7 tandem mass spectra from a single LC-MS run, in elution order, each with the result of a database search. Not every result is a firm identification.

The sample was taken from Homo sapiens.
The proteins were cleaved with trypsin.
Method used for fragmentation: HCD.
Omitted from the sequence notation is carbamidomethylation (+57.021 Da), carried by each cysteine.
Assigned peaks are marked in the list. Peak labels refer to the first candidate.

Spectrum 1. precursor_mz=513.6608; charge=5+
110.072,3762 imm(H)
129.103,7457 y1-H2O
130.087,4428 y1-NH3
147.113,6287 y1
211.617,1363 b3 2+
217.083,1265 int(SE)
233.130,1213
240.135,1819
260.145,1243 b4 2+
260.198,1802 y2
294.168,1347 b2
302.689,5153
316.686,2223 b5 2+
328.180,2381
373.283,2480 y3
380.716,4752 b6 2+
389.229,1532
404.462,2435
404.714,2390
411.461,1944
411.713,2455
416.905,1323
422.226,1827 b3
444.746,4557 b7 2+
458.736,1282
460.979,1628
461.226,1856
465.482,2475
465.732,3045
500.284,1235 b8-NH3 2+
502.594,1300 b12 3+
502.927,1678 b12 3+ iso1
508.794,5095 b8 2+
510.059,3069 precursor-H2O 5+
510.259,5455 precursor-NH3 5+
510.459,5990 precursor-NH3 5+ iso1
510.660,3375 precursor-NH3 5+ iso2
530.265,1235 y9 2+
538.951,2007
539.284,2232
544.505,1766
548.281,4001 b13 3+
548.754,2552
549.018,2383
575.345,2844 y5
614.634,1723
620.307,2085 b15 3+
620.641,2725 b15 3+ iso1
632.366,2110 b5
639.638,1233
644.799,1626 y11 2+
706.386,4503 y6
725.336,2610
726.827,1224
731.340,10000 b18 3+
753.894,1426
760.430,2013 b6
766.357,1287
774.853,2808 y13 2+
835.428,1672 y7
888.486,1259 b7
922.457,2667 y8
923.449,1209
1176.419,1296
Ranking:
1. HRQPLQQKPYNN[+0.9840]HSEMSDLLK (weak)
2. HRQPLQQKPYN[+0.9840]NHSEMSDLLK (weak)
The peaks do not settle the modification site.

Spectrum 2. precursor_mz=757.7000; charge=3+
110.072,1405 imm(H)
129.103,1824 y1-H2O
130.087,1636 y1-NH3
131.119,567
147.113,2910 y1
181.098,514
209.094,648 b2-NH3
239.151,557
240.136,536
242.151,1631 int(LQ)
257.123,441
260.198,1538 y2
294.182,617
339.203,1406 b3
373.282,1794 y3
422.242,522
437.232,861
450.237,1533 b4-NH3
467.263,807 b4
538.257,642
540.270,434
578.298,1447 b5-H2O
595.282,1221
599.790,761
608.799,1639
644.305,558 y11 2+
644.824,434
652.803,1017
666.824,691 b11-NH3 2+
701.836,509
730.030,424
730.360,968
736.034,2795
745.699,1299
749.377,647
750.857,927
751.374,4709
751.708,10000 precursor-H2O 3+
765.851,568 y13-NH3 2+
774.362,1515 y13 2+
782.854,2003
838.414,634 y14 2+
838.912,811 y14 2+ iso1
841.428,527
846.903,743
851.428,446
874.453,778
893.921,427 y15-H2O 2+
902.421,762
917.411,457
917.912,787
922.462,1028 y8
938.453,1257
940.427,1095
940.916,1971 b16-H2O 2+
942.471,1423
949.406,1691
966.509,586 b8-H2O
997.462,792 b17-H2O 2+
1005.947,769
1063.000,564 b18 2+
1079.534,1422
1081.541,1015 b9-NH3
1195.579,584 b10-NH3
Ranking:
1. QPLQQ[+0.9840]KPYNNHSEMSDLLK (moderate)

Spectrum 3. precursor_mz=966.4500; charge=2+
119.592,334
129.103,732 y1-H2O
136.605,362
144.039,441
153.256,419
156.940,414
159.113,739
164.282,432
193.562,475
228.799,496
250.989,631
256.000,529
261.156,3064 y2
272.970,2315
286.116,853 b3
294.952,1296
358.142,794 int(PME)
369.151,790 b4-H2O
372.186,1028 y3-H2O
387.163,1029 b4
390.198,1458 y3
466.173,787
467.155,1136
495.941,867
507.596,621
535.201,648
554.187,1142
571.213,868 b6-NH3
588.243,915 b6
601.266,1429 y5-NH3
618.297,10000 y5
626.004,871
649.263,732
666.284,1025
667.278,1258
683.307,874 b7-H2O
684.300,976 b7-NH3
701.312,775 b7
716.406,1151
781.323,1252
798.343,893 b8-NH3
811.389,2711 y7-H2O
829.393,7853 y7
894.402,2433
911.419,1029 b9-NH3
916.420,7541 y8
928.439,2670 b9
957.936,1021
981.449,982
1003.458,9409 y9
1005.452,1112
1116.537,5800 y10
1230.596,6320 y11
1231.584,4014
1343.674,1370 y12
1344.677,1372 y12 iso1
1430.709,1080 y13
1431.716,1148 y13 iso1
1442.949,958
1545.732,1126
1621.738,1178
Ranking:
1. NGNTNSLNLSSPNPMENK picked at isotope +1 (strong)

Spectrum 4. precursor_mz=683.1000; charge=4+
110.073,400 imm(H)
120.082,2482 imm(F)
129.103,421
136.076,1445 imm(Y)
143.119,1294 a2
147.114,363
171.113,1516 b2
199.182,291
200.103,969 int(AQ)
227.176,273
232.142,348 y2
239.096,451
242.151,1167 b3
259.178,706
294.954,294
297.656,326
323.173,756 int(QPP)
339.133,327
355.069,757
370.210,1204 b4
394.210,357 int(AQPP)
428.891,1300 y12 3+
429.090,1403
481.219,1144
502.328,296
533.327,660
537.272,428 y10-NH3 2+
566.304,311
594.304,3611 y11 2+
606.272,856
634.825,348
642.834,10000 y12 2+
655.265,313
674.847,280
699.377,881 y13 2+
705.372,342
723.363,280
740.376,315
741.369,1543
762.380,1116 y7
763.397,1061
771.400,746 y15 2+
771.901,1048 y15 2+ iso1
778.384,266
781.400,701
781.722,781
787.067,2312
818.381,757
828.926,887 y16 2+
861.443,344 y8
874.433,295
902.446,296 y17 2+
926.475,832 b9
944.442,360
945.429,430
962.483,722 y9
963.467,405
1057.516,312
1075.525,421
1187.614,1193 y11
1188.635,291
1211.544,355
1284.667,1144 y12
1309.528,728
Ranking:
1. GLAQPPQAYFN[+0.9840]GSLPPQTVGHQAHGR (moderate)
2. GLAQPPQAYFNGSLPPQTVGHQAHGR picked at isotope +1 (very weak)
Either deamidation, or the instrument picked a heavier isotope.

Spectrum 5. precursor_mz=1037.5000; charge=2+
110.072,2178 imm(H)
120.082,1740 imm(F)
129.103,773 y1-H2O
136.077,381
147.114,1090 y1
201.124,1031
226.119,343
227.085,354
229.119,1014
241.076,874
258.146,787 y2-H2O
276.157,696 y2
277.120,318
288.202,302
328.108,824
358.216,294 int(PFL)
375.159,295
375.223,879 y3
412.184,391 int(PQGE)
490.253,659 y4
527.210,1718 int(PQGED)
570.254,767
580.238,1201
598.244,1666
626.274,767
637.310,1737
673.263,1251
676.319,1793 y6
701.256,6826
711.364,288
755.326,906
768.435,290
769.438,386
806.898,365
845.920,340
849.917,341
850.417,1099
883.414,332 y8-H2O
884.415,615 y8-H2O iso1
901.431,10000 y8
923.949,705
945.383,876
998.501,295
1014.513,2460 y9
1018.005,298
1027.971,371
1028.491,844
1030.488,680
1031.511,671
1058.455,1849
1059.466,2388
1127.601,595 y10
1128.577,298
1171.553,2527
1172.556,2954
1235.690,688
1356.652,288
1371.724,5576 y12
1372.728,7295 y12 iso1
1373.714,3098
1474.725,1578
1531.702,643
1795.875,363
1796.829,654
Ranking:
1. AVFSHCPFLLPQGEDVEK picked at isotope +1 (strong)

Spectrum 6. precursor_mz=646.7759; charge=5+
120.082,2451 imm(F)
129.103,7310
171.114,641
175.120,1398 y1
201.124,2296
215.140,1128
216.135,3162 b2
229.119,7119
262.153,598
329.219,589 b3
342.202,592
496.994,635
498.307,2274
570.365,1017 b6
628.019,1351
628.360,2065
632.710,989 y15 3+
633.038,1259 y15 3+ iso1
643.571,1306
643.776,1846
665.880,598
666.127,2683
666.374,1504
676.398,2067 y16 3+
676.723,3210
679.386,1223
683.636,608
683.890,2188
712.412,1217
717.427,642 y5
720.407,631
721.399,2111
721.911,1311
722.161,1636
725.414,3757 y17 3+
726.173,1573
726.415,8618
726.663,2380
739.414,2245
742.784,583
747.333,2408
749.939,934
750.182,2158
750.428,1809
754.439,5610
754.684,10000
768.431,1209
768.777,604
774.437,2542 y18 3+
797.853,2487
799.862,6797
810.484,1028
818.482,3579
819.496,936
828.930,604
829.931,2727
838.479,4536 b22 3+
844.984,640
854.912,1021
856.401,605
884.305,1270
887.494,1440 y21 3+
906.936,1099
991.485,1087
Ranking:
1. SKLGLAPNKFFMAIPFIRPLRDWLSRR (strong)

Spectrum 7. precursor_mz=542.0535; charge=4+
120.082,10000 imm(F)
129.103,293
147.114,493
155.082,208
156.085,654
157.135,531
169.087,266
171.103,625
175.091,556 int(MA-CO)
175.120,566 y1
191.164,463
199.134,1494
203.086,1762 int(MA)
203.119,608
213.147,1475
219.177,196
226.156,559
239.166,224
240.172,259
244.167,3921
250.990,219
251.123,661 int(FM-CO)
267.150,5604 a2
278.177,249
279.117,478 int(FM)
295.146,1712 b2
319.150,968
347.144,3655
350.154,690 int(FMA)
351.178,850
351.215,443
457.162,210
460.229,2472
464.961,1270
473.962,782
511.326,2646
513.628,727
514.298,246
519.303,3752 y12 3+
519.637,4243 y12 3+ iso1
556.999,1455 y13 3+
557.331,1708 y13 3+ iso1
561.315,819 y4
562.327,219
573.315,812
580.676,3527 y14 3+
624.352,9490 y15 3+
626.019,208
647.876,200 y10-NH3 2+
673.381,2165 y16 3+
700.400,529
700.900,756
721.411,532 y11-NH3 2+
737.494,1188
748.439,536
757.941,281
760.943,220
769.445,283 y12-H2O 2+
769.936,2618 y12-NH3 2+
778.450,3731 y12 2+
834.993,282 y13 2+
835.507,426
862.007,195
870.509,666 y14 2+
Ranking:
1. FFMAIPFIRPLRDWLSR (strong)